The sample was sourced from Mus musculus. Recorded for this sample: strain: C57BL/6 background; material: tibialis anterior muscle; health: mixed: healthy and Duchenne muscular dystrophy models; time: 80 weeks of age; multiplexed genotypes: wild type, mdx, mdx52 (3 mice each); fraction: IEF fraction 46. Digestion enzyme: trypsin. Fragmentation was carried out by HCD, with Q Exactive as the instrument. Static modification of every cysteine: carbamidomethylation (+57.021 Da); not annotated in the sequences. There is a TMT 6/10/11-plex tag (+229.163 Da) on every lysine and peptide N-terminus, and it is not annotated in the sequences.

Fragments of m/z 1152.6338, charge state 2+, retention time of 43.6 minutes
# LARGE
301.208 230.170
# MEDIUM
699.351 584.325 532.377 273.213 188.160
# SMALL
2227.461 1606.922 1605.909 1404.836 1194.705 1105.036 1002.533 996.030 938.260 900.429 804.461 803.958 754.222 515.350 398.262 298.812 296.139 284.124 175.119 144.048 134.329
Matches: {"APADDGGSPITGYLVEKR": "highly likely"}
Molecular formula: C96[13C]8H168N24[15N]2O32
Calculated mass: 2303.2527 Da
Precursor mass error: +0.1 ppm
Backbone bonds with an ion: 8 of 17
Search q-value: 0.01
Precursor neutral mass: 2303.253 Da
Explained peaks: 175.119 [y1], 230.170 [whole tag], 273.213 [a1], 284.124 [internal PAD], 301.208 [b1], 398.262 [b2], 515.350 [y2-NH3], 532.377 [y2], 584.325 [b4], 699.351 [b5], 900.429 [b8], 1002.533 [y17++], 1194.705 [y8], 1404.836 [y10], 1605.909 [y13], 1606.922 [y13 isotope]